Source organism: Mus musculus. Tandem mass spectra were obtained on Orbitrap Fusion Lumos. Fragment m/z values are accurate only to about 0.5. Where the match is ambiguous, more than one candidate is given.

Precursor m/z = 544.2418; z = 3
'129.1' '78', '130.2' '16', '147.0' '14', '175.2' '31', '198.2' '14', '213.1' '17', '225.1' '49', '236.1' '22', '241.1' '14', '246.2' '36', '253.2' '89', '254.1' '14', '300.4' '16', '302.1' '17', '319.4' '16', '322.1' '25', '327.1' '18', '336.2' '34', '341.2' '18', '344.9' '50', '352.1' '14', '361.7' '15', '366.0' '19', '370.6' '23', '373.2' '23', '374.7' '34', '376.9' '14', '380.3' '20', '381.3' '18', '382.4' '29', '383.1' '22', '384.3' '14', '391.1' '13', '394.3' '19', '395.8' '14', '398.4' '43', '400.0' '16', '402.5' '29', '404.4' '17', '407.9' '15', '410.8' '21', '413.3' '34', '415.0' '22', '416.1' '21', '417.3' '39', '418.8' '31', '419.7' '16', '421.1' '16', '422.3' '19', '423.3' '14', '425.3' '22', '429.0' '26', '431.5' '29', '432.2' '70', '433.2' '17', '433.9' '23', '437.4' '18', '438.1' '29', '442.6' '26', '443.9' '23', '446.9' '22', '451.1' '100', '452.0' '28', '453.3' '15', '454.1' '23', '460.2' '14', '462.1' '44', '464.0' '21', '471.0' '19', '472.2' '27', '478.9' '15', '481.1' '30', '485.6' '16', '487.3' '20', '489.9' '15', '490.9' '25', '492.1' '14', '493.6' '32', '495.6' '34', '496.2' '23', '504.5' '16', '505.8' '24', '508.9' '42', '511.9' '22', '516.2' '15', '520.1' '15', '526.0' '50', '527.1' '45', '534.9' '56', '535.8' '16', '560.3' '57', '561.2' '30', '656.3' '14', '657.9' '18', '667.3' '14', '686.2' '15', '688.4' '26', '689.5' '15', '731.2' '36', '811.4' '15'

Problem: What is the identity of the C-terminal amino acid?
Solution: Arginine, R.

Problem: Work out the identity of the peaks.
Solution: y1 at 175.2 | a2 at 225.1 | y2 at 246.2 | b2 at 253.2 | b3-H2O at 322.1 | y6²⁺ at 344.9 | y7²⁺ at 402.5 | y4 at 432.2 | y4 isotope at 433.2 | y8²⁺ at 451.1 | b8²⁺ at 472.2 | y5 at 560.3 | y6 at 688.4 | y6 isotope at 689.5 | b6 at 731.2

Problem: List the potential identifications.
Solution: DHSM[Oxidation]EDPDKKGEAR
Confidence: high

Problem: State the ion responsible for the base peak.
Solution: m/z 451.1, ion y8²⁺, the last 8 residues (PDKKGEAR), charge 2+.

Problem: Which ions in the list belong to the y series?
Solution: y1, y2, y4, y5, y6, y7 and y8.

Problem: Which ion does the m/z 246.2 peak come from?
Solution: The ion y2 gives the peak at m/z 246.2; it corresponds to the last 2 residues (AR), charge 1+.

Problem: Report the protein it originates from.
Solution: (E3-independent) E2 ubiquitin-conjugating enzyme UBE2O (Ube2o, Q6ZPJ3), residues 404 to 417.